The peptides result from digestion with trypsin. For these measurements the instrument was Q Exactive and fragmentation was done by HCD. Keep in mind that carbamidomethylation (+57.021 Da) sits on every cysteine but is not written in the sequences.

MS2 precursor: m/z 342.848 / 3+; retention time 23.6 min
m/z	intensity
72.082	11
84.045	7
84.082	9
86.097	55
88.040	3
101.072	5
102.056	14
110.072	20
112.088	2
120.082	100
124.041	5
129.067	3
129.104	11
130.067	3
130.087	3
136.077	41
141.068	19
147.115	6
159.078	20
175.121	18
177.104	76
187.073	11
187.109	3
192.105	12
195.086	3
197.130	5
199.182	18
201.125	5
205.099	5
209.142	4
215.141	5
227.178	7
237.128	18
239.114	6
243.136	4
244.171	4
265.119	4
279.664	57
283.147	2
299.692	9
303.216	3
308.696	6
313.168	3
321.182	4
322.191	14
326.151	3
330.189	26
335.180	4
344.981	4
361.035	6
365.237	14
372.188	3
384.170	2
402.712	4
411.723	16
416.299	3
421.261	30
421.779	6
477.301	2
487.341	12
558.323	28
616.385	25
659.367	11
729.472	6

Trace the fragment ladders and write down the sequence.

The precursor has m/z 342.848 and charge 3+, which gives a neutral mass of 1025.522 Da.

y series | from C-terminus | start H2O + H+ (19.018):
y1 175.121: +156.103 = R
y2 322.191: +147.070 = F
y3 421.261: +99.070 = V
y4 558.323: +137.062 = H
y5 659.367: +101.044 = T
The last y ion falls 367.16 short of MH+, which corresponds to an unread stretch

Partial sequence: <367.16>THVFR.

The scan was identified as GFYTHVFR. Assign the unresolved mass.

GFY accounts for the 367.16 gap (calc. 367.153).
Peptide mass: 1025.508 Da (calculated).

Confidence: 99%
Assigned peaks:
immonium V	72.082
immonium H	110.072
immonium R-NH3	112.088
immonium F	120.082
immonium Y	136.077
y1+	175.121
a2+	177.104
b2+	205.099
int YT-CO	237.128
int YT	265.119
y4++	279.664
y5-H2O++	321.182
y2+	322.191
y5++	330.189
y6-H2O++	402.712
y6++	411.723
y3+	421.261
y4+	558.323
y5+	659.367